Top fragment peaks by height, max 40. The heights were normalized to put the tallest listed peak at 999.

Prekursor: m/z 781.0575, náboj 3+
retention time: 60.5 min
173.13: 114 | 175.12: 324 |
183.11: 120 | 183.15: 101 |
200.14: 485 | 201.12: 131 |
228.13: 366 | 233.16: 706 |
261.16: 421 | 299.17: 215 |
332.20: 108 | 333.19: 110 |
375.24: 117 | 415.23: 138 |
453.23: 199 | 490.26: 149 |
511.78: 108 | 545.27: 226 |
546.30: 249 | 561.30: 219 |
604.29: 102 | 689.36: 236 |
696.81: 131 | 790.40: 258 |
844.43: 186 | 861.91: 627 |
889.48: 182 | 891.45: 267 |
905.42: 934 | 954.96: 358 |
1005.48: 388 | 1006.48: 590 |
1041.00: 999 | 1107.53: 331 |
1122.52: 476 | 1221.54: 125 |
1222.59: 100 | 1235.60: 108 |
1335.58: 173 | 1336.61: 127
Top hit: FIATVSPEEETDKVRADFMR
How sure: probable
Modified residues: none
Elemental formula: C102H161N27O34S
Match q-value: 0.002
Source protein: Leucine-rich repeat and WD repeat-containing protein 1 (LRWD1, Q8BUI3)
Position in protein: 152-171
Taxon: Mus musculus
Annotated peaks:
173.13	int(TV-CO)
175.12	y1
183.11	int(TV-H2O)
201.12	int(TV)
233.16	a2
261.16	b2
332.20	b3
415.23	b4-H2O
453.23	y3
511.78	y8(2+)
861.91	y14(2+)
905.42	y15(2+)
954.96	y16(2+)
1005.48	y17(2+)
1041.00	y18(2+)

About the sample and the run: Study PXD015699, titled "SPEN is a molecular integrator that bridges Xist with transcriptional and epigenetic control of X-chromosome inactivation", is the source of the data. Source organism: Mus musculus. The proteins were cleaved with trypsin. These are HCD spectra acquired on Q Exactive HF-X.